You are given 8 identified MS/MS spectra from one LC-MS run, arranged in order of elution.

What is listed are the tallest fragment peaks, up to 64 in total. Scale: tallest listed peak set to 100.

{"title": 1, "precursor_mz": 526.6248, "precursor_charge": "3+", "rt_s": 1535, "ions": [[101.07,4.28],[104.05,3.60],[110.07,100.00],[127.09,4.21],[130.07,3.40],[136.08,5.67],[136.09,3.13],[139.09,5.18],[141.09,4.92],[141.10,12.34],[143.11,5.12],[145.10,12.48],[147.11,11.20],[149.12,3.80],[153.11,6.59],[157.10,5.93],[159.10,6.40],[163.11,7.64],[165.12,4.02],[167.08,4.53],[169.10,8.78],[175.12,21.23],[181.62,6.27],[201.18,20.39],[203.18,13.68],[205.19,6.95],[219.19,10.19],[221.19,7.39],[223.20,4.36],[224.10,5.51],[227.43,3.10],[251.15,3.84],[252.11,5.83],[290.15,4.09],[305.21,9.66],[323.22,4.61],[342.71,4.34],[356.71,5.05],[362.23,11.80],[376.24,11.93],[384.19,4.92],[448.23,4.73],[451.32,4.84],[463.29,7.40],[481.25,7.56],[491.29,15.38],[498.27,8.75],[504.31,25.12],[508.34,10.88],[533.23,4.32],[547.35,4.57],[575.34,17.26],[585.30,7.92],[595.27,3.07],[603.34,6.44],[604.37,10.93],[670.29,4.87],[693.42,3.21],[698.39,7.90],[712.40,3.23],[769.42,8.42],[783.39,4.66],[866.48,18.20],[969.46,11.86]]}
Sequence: [iTRAQ8plex]-AQAHPALSPPER - very high
PTMs: an iTRAQ 8-plex tag on the N-terminus; Explained intensity: 45%; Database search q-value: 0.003
Ions assigned: 175.12 [y1]; 498.27 [y4]; 585.30 [y5]; 698.39 [y6]; 769.42 [y7]; 866.48 [y8]; 376.24 [b1]; 504.31 [b2]; 575.34 [b3]; 712.40 [b4]; 356.71 [b4^2+]; 384.19 [y3-17]; 481.25 [y4-17]; 547.35 [a3]; 169.10 [int. PA]; 101.07 [imm. Q]; 110.07 [imm. H]

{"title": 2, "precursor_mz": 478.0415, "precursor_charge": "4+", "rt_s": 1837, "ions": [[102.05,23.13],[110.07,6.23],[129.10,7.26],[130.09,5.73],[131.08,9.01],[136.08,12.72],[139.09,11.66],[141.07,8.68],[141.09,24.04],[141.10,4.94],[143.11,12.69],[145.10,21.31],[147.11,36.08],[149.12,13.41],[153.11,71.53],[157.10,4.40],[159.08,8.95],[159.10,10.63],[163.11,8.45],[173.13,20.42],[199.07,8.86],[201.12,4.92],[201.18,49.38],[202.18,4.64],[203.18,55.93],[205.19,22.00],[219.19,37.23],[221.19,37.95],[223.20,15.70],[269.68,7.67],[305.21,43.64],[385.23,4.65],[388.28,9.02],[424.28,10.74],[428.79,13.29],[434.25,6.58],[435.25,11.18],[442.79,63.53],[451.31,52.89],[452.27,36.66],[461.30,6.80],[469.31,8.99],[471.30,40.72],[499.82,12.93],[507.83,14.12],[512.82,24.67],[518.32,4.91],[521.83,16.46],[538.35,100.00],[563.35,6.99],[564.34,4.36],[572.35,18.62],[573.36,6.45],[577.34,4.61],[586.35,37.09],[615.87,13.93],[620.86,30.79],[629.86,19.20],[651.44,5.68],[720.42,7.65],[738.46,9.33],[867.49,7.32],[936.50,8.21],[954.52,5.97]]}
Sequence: [iTRAQ8plex]-FK[iTRAQ8plex]GTESISK[iTRAQ8plex] - very high
PTMs: an iTRAQ 8-plex tag on the N-terminus, an iTRAQ 8-plex tag on K2 and an iTRAQ 8-plex tag on K9; Explained intensity: 41%; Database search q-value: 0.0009; Protein: peptidylprolyl isomerase (FKBP3, A0A452F711); Location: 72-80
Ions assigned: 451.31 [y1]; 538.35 [y2]; 269.68 [y2^2+]; 651.44 [y3]; 738.46 [y4]; 434.25 [y5^2+]; 442.79 [b2^2+]; 471.30 [b3^2+]; 521.83 [b4^2+]; 586.35 [b5^2+]; 629.86 [b6^2+]; 720.42 [y8-18^2+]; 512.82 [b4-18^2+]; 577.34 [b5-18^2+]; 620.86 [b6-18^2+]; 424.28 [a1]; 102.05 [imm. E]; 305.21 [tag ion]

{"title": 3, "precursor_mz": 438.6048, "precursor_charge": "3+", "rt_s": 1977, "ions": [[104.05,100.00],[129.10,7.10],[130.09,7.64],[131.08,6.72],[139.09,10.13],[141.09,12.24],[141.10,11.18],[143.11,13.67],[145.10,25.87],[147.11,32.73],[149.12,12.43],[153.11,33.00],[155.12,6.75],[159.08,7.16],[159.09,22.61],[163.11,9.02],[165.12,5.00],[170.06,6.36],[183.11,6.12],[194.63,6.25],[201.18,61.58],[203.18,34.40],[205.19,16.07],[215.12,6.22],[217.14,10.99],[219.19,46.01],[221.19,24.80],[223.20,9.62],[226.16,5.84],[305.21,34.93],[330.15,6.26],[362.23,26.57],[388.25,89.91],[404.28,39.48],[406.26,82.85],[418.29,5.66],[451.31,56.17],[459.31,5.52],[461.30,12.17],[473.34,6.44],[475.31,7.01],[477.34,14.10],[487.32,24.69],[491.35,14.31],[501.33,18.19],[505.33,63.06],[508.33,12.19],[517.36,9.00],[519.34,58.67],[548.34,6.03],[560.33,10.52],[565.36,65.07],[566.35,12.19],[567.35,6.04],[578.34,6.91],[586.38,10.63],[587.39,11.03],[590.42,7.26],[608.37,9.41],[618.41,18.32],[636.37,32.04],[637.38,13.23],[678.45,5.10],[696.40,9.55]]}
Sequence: [iTRAQ8plex]-TVMIGGK[iTRAQ8plex] - very high
PTMs: an iTRAQ 8-plex tag on the N-terminus and an iTRAQ 8-plex tag on K7; Explained intensity: 36%; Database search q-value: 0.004
Ions assigned: 451.31 [y1]; 226.16 [y1^2+]; 508.33 [y2]; 565.36 [y3]; 678.45 [y4]; 406.26 [b1]; 505.33 [b2]; 636.37 [b3]; 548.34 [y3-17]; 487.32 [b2-18]; 608.37 [a3]; 104.05 [imm. M]; 305.21 [tag ion]

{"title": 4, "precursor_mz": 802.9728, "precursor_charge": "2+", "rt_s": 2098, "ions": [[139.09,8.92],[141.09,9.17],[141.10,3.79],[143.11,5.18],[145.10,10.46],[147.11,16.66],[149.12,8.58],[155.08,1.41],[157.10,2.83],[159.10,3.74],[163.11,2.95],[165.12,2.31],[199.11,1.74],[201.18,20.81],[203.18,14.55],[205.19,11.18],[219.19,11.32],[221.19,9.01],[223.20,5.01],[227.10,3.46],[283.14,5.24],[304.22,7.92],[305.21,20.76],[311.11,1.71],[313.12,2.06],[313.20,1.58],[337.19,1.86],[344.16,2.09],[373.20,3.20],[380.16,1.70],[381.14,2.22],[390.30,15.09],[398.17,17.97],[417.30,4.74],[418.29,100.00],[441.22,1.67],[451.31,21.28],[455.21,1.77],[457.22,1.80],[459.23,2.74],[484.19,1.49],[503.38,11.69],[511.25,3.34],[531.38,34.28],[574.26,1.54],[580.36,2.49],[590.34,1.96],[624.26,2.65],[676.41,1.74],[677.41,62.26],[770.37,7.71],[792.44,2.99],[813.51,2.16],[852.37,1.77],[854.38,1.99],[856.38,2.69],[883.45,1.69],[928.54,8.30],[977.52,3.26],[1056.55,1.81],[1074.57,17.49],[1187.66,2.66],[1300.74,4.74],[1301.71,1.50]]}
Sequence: [iTRAQ8plex]-LLPGQDPEK[iTRAQ8plex] - very high
PTMs: an iTRAQ 8-plex tag on the N-terminus and an iTRAQ 8-plex tag on K9; Explained intensity: 61%; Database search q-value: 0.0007
Ions assigned: 451.31 [y1]; 580.36 [y2]; 677.41 [y3]; 792.44 [y4]; 977.52 [y6]; 1074.57 [y7]; 1187.66 [y8]; 418.29 [b1]; 531.38 [b2]; 813.51 [b5]; 928.54 [b6]; 1056.55 [y7-18]; 390.30 [a1]; 503.38 [a2]; 155.08 [int. PG]; 199.11 [int. PE-28]; 227.10 [int. PE]; 283.14 [int. PGQ]; 398.17 [int. PGQD]; 305.21 [tag ion]

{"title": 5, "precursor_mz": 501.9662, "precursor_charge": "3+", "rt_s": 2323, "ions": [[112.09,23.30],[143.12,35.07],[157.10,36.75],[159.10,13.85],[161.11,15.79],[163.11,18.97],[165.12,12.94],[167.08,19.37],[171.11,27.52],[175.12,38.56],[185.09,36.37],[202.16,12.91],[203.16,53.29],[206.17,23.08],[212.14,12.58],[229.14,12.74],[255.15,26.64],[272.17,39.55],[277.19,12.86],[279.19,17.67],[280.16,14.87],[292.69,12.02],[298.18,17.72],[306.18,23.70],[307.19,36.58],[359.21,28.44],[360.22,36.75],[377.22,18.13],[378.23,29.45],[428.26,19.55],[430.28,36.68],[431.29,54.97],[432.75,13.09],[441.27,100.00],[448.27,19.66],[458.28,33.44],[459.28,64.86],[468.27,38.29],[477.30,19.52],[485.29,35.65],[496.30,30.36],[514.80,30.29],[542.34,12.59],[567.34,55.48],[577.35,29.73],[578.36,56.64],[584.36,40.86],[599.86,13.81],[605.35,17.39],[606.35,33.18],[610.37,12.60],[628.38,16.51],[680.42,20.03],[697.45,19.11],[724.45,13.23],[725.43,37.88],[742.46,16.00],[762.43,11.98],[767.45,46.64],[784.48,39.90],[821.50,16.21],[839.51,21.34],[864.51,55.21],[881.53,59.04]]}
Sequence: [iTRAQ8plex]-LSSQSVIGRPR - high
PTMs: an iTRAQ 8-plex tag on the N-terminus; Explained intensity: 19%; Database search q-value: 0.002
Ions assigned: 175.12 [y1]; 272.17 [y2]; 485.29 [y4]; 697.45 [y6]; 784.48 [y7]; 255.15 [y2-17]; 468.27 [y4-17]; 680.42 [y6-17]; 767.45 [y7-17]; 496.30 [p-17^3+]; 112.09 [imm. R-17]

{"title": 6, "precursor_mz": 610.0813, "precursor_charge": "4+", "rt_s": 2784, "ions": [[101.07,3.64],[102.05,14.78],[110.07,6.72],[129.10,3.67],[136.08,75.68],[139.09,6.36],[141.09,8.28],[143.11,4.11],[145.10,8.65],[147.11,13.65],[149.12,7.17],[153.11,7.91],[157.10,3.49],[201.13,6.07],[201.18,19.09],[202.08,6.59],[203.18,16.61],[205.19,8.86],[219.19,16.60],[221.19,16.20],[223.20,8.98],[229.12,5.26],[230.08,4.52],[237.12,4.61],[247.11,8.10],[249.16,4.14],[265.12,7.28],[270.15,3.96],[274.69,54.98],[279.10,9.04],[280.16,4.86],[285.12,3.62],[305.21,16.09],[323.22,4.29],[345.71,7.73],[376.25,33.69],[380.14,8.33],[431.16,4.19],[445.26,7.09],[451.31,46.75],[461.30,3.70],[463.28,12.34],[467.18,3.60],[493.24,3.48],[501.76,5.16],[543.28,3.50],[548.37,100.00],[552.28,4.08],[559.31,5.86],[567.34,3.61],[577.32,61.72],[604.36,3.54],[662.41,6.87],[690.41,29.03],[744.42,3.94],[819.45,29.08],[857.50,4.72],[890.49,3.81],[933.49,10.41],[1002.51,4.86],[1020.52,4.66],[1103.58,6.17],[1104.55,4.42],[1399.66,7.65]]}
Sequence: [iTRAQ8plex]-ASNLENSTYDLYTIPK[iTRAQ8plex] - very high
PTMs: an iTRAQ 8-plex tag on the N-terminus and an iTRAQ 8-plex tag on K16; Explained intensity: 68%; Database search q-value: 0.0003
Ions assigned: 451.31 [y1]; 548.37 [y2]; 274.69 [y2^2+]; 376.25 [b1]; 463.28 [b2]; 577.32 [b3]; 690.41 [b4]; 819.45 [b5]; 933.49 [b6]; 1020.52 [b7]; 1399.66 [b10]; 445.26 [b2-18]; 559.31 [b3-18]; 1002.51 [b7-18]; 662.41 [a4]; 229.12 [int. DL]; 237.12 [int. TY-28]; 247.11 [int. TY-18]; 265.12 [int. TY]; 279.10 [int. YD]; 380.14 [int. TYD]; 102.05 [imm. E]; 136.08 [imm. Y]; 305.21 [tag ion]

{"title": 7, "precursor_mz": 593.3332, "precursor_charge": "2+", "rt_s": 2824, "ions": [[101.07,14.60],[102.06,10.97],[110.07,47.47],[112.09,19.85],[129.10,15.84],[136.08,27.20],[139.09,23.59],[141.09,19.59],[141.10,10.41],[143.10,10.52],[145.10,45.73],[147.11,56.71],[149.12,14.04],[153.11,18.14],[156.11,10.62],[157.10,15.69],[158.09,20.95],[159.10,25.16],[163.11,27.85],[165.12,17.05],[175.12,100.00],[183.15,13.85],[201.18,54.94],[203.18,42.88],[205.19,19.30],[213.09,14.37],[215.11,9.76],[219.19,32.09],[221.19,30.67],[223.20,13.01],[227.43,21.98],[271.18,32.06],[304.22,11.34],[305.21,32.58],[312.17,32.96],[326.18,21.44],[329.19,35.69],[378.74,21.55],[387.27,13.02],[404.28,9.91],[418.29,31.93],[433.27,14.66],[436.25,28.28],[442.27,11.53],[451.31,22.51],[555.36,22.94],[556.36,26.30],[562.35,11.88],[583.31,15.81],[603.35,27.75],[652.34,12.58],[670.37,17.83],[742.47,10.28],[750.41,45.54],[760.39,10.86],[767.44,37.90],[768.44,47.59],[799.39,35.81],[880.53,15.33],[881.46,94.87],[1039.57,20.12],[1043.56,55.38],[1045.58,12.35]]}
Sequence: [iTRAQ8plex]-MFSEVLR - high
PTMs: an iTRAQ 8-plex tag on the N-terminus; Explained intensity: 24%; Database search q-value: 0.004
Ions assigned: 175.12 [y1]; 387.27 [y3]; 603.35 [y5]; 750.41 [y6]; 436.25 [b1]; 583.31 [b2]; 799.39 [b4]; 158.09 [y1-17]; 271.18 [y2-17]; 652.34 [b3-18]; 102.06 [imm. E]; 112.09 [imm. R-17]; 305.21 [tag ion]

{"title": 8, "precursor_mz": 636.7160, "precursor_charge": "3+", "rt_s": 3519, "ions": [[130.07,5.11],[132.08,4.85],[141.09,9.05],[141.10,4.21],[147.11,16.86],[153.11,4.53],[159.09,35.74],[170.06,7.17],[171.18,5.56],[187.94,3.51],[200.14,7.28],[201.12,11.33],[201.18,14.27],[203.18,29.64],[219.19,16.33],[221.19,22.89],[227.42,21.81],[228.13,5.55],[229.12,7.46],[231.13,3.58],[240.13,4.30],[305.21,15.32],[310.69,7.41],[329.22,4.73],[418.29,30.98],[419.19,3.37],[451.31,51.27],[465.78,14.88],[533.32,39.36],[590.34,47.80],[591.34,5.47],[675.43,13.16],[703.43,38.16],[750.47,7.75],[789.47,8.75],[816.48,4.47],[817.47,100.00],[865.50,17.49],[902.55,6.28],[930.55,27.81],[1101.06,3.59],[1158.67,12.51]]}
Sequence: [iTRAQ8plex]-LDGLNLIDIWK[iTRAQ8plex] - very high
PTMs: an iTRAQ 8-plex tag on the N-terminus and an iTRAQ 8-plex tag on K11; Explained intensity: 68%; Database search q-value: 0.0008
Ions assigned: 451.31 [y1]; 750.47 [y3]; 865.50 [y4]; 418.29 [b1]; 533.32 [b2]; 590.34 [b3]; 703.43 [b4]; 817.47 [b5]; 930.55 [b6]; 1158.67 [b8]; 310.69 [y2-17^2+]; 675.43 [a4]; 789.47 [a5]; 902.55 [a6]; 200.14 [int. LN-28]; 228.13 [int. LN]; 229.12 [int. ID]; 159.09 [imm. W]; 305.21 [tag ion]

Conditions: Species sampled: Capra hircus. Sample details: strain: Anhui white goat; material: ovary; itraq mix: prepubertal and pubertal ovaries. Proteolysis: trypsin. The data come from Q Exactive HF.